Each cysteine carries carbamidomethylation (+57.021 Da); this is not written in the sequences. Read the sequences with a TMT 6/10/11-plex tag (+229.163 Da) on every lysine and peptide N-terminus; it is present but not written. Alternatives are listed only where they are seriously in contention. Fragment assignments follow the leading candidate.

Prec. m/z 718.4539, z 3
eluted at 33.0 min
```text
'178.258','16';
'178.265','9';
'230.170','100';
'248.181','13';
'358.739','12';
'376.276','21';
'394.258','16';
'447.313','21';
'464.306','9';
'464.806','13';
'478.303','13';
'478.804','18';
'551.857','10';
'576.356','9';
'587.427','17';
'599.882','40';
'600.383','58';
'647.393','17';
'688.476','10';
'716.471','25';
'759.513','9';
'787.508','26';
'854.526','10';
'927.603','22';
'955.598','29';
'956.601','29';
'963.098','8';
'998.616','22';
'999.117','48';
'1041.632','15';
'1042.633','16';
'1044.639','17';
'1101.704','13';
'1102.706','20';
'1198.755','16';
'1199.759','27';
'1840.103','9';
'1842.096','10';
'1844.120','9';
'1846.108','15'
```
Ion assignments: [(376.276, "y1"), (447.313, "y2"), (576.356, "y3"), (647.393, "y4"), (1101.704, "y6"), (1198.755, "y7"), (599.882, "y7²⁺"), (587.427, "b1"), (716.471, "b2"), (358.739, "b2²⁺"), (787.508, "b3"), (394.258, "b3²⁺"), (955.598, "b5"), (478.303, "b5²⁺"), (688.476, "a2"), (759.513, "a3"), (927.603, "a5"), (230.170, "intact tag"), (600.383, "y7²⁺ isotope"), (956.601, "b5 isotope")]
Interpretation: KEAPAPPKAEAK [confident]
Mods: only the fixed ones; Calculated mass: 2152.3391 Da; Cleavages seen: 9 of 11; Observed mass: 2152.340 Da; Stretches of unproven order: P4-A5, P7-K8

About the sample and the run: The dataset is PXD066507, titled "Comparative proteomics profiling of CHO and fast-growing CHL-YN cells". The biological source of the sample is Cricetulus griseus. Proteins were digested with trypsin. Instrument: Orbitrap Fusion Lumos (fragmentation by HCD).